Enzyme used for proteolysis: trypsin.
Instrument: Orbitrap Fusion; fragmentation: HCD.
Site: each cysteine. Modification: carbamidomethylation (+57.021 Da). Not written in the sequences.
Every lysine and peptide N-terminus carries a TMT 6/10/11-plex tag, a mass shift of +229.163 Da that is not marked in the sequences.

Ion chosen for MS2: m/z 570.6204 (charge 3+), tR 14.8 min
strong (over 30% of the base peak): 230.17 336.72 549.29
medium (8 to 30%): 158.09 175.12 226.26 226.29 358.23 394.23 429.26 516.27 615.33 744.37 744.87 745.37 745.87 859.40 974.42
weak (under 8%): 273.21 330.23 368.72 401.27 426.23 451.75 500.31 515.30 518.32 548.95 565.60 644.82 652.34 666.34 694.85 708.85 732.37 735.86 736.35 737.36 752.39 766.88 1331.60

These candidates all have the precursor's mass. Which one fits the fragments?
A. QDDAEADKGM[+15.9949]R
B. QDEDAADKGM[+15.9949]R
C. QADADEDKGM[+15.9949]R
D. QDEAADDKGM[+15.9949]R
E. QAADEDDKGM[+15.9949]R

E fits best. How many b and y ions does each candidate match? 8 for A, 8 for B, 10 for C, 9 for D and 12 for E.

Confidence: almost certain, 99%
Peak annotations: 549.29 = p-64(3+); 336.72 = y4-64(2+); 230.17 = cleaved tag; 615.33 = b4; 394.23 = y5-64(2+); 974.42 = b7; 175.12 = y1; 859.40 = b6; 358.23 = b1; 744.37 = b5; 429.26 = b2; 158.09 = y1-17; 694.85 = b9(2+); 330.23 = a1; 500.31 = b3; 368.72 = y4(2+); 426.23 = y5(2+); 401.27 = a2; 666.34 = b8(2+)